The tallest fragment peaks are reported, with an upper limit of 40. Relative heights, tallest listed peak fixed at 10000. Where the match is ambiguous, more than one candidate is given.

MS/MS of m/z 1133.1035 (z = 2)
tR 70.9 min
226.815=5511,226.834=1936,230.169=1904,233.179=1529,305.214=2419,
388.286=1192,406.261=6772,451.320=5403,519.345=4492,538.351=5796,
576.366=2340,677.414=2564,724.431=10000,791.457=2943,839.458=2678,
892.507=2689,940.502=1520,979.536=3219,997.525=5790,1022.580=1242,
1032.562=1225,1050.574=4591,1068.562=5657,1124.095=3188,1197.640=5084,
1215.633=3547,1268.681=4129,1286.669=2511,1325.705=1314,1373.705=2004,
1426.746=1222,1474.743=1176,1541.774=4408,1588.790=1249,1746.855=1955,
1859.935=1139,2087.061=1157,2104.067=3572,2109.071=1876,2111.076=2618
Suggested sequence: [+304.2071]-TLGTNTSAFAGTDWSK[+304.2071] - confident
Molecular formula: C88[13C]14H159N21[15N]4O32
Mass error: -0.4 ppm
Intensity explained: 83%
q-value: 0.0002
Organism: Bdellovibrio bacteriovorus
Measured neutral mass: 2264.192 Da
Stretches of unproven order: none
Fragment matches: tag ion 305.214; b1 406.261; y1 451.320; b2 519.345; y2 538.351; b3 576.366; b4 677.414; y3 724.431; b5 791.457; y4 839.458; b6 892.507; y5 940.502; b7 979.536; y6 997.525; a8 1022.580; b8-H2O 1032.562; b8 1050.574; y7 1068.562; p-H2O++ 1124.095; b9 1197.640; y8 1215.633; b10 1268.681; y9 1286.669; b11 1325.705; y10 1373.705; b12 1426.746; y11 1474.743; b13 1541.774; y12 1588.790; y14 1746.855; y15 1859.935

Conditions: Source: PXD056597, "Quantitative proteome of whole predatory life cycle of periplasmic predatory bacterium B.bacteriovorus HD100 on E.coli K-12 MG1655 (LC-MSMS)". Source species: Bdellovibrio bacteriovorus HD100. Sample conditions: strain: HD100 and K-12 MG1655; material: cell pellet; genotype: wild type; medium: Ca/HEPES buffer. Proteolysis: trypsin. Data acquired on Orbitrap Fusion Lumos.